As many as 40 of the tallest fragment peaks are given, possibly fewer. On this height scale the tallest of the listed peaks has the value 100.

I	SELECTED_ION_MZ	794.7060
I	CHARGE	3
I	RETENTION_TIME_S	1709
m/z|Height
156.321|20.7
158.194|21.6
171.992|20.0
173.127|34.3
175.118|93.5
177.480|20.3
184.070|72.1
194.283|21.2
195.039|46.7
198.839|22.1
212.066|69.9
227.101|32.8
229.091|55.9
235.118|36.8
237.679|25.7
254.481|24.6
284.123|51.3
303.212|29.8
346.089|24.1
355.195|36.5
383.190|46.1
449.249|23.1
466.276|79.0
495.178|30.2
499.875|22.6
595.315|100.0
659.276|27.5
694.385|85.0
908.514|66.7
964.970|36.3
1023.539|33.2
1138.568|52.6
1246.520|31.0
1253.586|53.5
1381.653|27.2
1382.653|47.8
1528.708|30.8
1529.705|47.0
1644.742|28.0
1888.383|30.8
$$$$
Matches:
  NNPEGVKDFGADDDITVEYKR | 99%
Mods: none
Chemical formula: C102H156N28O38
Calculated mass: 2381.1135 Da
Precursor error: -7.3 ppm
Source protein: Candidate alpha-glycosidase Glycoside hydrolase family 13 (Fjoh_2593, A5FGP4)
Position in protein: 165-185
Precursor neutral mass: 2381.096 Da
Order not shown by the fragments: P3-D8, G10-A11, I15-T16
Fragment annotation:
175.118  y(1)
303.212  y(2)
466.276  y(3)
595.315  y(4)
694.385  y(5)
908.514  y(7)
1023.539  y(8)
1138.568  y(9)
1253.586  y(10)
1381.653  y(12)
1528.708  y(13)
229.091  b(2)
449.249  y(3)-NH3
212.066  b(2)-NH3
495.178  b(5)-NH3
227.101  PE internal
284.123  PEG internal
383.190  PEGV internal
1529.705  y(13) M+1

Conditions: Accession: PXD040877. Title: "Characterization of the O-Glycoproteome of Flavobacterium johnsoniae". The sample originates from Flavobacterium johnsoniae UW101. Recorded for this sample: strain: UW101; material: soluble fraction; extract: SDS-PAGE gel bands, trypsin digest. The proteins were cleaved with trypsin. Spectra from Orbitrap Fusion Lumos.